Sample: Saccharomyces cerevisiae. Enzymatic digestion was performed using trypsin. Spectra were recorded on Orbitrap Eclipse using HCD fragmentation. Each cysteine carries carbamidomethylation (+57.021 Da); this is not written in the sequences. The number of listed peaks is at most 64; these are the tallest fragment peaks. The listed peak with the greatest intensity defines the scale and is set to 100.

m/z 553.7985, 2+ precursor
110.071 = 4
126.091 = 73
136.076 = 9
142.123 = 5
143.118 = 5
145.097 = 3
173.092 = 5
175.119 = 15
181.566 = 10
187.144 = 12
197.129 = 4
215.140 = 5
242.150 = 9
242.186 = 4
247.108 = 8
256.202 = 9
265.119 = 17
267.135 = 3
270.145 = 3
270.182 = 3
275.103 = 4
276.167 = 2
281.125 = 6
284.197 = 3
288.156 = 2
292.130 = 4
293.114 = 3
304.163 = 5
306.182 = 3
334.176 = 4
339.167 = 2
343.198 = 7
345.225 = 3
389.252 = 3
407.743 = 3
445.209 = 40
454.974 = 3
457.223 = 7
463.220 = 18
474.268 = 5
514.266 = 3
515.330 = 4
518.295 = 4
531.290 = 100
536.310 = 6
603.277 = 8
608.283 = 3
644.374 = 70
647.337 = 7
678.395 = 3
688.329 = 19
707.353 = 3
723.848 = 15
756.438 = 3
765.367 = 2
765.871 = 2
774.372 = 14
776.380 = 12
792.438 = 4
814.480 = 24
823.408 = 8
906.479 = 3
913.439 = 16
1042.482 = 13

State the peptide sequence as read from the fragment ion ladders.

Neutral precursor mass: 1105.582 Da, from m/z 553.7985 at charge 2+.

Starting from water plus a proton (19.018), the y series reads from the C-terminus:
y1 175.119: +156.101 = R
y2 304.163: +129.044 = E
y? 474.268: +170.105 = possibly A + V, or G + L/I (order not shown)
y? 531.290: +57.022 = G
y? 644.374: +113.084 = L/I
y? 814.480: +170.106 = possibly A + V, or G + L/I (order not shown)
Subtracting the last y ion from MH+: 292.11 = possibly E + Y (order not shown)

b ions in order from the N-terminus, measured from a proton (1.007):
b2 293.114: +292.107 = possibly E + Y (order not shown)
b? 463.220: +170.106 = possibly A + V, or G + L/I (order not shown)

That gives <292.107><170.106>LG<170.105>ER; these steps do not settle the rest. L = Leu or Ile.

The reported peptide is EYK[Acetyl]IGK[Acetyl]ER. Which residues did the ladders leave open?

292.107 Da is EY, whose residues add up to 292.106.
170.106 Da is K[Acetyl], whose residues add up to 170.106.
170.105 Da is K[Acetyl], whose residues add up to 170.106.
Its calculated mass is 1105.577 Da, and the precursor gives 1105.582.

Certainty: good, 90%
Fragment annotation: Imm-K(ac)-NH3 at 126.091, Imm-Y at 136.076, Imm-K(ac) at 143.118, y1+ at 175.119, K[Acetyl]I-CO internal at 256.202, a2+ at 265.119, b2-H2O+ at 275.103, K[Acetyl]I internal at 284.197, b2+ at 293.114, y2+ at 304.163, YK[Acetyl]-CO internal at 306.182, YK[Acetyl] internal at 334.176, y6++ at 407.743, b3-H2O+ at 445.209, b3+ at 463.220, y3+ at 474.268, y4-NH3+ at 514.266, y4+ at 531.290, y5+ at 644.374, y6+ at 814.480